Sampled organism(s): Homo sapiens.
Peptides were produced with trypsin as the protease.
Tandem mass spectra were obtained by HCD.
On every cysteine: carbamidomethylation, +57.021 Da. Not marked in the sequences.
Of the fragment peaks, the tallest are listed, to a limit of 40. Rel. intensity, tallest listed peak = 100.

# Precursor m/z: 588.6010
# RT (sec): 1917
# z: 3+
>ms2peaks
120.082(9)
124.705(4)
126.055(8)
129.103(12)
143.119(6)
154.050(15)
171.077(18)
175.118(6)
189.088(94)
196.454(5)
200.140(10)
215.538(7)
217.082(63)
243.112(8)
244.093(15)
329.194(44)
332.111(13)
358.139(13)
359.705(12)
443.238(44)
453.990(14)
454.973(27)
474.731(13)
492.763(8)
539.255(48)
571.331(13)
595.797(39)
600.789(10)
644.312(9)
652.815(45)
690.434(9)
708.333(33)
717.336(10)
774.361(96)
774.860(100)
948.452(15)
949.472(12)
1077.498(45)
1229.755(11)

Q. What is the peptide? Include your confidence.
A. SEDQNIQ[Deamidated]DDFKNPGR
Chance of being right: 0.99
Competing matches: none

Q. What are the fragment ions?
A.
| m/z | ion |
|---|---|
| 120.08 | F immonium |
| 175.12 | y1 |
| 189.09 | a2 |
| 217.08 | b2 |
| 243.11 | QN internal |
| 244.09 | DQ internal |
| 329.19 | y3 |
| 332.11 | b3 |
| 358.14 | DQN internal |
| 359.71 | y6^2+ |
| 443.24 | y4 |
| 474.73 | y8^2+ |
| 539.26 | y9^2+ |
| 571.33 | y5 |
| 595.80 | y10^2+ |
| 644.31 | y11-17^2+ |
| 652.82 | y11^2+ |
| 708.33 | y12-17^2+ |
| 774.36 | y13^2+ |
| 774.86 | y13^2+ iso1 |
| 948.45 | y8 |
| 1077.50 | y9 |

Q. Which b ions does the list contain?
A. b2 and b3.

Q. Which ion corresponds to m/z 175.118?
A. m/z 175.118: y1, the last residue (R), charge 1+.

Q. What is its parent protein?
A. Zinc finger protein 670 (ZNF670, Q9BS34), residues 47 to 61.

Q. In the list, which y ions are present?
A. y1, y3, y4, y5, y6, y8, y9, y10, y11 and y13.